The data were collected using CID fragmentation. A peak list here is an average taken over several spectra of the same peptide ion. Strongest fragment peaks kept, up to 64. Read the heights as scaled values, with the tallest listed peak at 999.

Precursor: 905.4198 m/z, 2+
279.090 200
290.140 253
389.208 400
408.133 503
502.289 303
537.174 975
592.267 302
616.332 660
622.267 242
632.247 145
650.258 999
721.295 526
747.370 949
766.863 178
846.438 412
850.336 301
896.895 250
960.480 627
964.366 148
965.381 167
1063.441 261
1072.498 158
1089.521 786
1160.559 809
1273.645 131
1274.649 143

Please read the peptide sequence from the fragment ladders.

The uncharged mass of the precursor at m/z 905.4198 (2+) is 1808.825 Da.

y series (read from the C-terminus; start 19.018, water plus a proton):
y2 290.140: +271.122 = perhaps D + R (order unknown)
y3 389.208: +99.068 = V
y4 502.289: +113.081 = L/I
y5 616.332: +114.043 = N
y6 747.370: +131.038 = M
y7 846.438: +99.068 = V
y8 960.480: +114.042 = N
y9 1089.521: +129.041 = E
y10 1160.559: +71.038 = A
y11 1273.645: +113.086 = L/I
Taking the last y ion from MH+ leaves 536.19 = an unread stretch

b series (read from the N-terminus; start 1.007, a proton):
b2 279.090: +278.083 = perhaps D + Y, or M + M(+15.99) (order unknown)
b3 408.133: +129.043 = E
b4 537.174: +129.041 = E
b5 650.258: +113.084 = L/I
b6 721.295: +71.037 = A
b7 850.336: +129.041 = E
b8 964.366: +114.030 = N
b9 1063.441: +99.075 = V

Combined: [278.083 Da]EELAENVMNLV[271.122 Da]. These steps give only the mass of each gap. Read L as L or I.

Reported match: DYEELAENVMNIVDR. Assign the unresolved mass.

278.083 Da is DY, whose residues add up to 278.090.
271.122 Da is DR, whose residues add up to 271.128.
Calculated mass 1808.825 Da; observed 1808.825 Da.

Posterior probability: 99%
Fragment matches:
| m/z | ion |
|---|---|
| 279.090 | b2 |
| 290.140 | y2 |
| 389.208 | y3 |
| 408.133 | b3 |
| 502.289 | y4 |
| 537.174 | b4 |
| 616.332 | y5 |
| 622.267 | a5 |
| 632.247 | b5-18 |
| 650.258 | b5 |
| 721.295 | b6 |
| 747.370 | y6 |
| 846.438 | y7 |
| 850.336 | b7 |
| 896.895 | precursor-17^2 |
| 960.480 | y8 |
| 964.366 | b8 |
| 965.381 | b8 13C |
| 1063.441 | b9 |
| 1072.498 | y9-17 |
| 1089.521 | y9 |
| 1160.559 | y10 |
| 1273.645 | y11 |
| 1274.649 | y11 13C |